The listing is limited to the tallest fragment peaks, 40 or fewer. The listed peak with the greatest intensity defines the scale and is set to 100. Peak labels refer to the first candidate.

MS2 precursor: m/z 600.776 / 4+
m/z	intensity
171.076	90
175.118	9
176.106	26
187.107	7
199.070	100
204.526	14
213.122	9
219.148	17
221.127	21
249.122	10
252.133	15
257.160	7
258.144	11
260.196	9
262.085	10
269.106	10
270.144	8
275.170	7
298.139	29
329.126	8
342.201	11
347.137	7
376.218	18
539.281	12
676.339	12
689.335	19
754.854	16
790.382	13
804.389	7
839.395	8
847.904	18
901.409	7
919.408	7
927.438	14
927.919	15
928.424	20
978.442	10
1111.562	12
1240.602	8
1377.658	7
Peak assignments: 171.076 -> a2 | 187.107 -> internal-SV | 199.070 -> b2 | 221.127 -> internal-FT-CO | 249.122 -> internal-FT | 257.160 -> y2-H2O | 258.144 -> y2-NH3 | 262.085 -> internal-TC[Carbamidomethyl] | 269.106 -> internal-MH | 270.144 -> y4^2 | 275.170 -> y2 | 298.139 -> b3 | 329.126 -> internal-C[Carbamidomethyl]SV-H2O | 347.137 -> internal-C[Carbamidomethyl]SV | 376.218 -> y3 | 539.281 -> y4 | 676.339 -> y5 | 689.335 -> y11^2 | 754.854 -> y12^2 | 790.382 -> y6 | 804.389 -> y13^2 | 839.395 -> y14-NH3^2 | 847.904 -> y14^2 | 919.408 -> y15-NH3^2 | 927.438 -> y7 | 927.919 -> y15^2 | 928.424 -> y15^2 M+1 | 978.442 -> y16^2 | 1111.562 -> y9 | 1240.602 -> y10 | 1377.658 -> y11
Proposed peptide: [Delta:H(2)C(2)]-GDVFTC[Carbamidomethyl]SVMHEALHNHYTQK
How sure: 0.85
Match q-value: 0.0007

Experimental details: The sample comes from Mus musculus. Digestion enzyme: trypsin. Acquired on Q Exactive with HCD.